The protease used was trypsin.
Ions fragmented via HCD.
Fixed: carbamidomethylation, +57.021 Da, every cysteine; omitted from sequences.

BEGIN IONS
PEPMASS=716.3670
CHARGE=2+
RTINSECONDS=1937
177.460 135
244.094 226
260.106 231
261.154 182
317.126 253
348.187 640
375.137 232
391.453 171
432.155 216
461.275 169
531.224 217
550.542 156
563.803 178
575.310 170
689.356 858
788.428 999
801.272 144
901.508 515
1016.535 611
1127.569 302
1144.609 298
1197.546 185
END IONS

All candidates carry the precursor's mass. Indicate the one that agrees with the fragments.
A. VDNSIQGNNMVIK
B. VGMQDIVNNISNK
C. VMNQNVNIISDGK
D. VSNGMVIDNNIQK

B; VGMQDIVNNISNK. Looking at matched b and y ions, we get 0 for A, 10 for B, 0 for C and 0 for D.

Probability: 99%
Ion assignments: 788.428 -> y7; 689.356 -> y6; 348.187 -> y3; 1016.535 -> y9; 901.508 -> y8; 1127.569 -> y10-NH3; 1144.609 -> y10; 317.126 -> int(GMQ); 260.106 -> int(MQ); 244.094 -> int(QD); 531.224 -> b5; 432.155 -> int(GMQD); 261.154 -> y2; 563.803 -> y10-H2O²⁺; 575.310 -> y5; 461.275 -> y4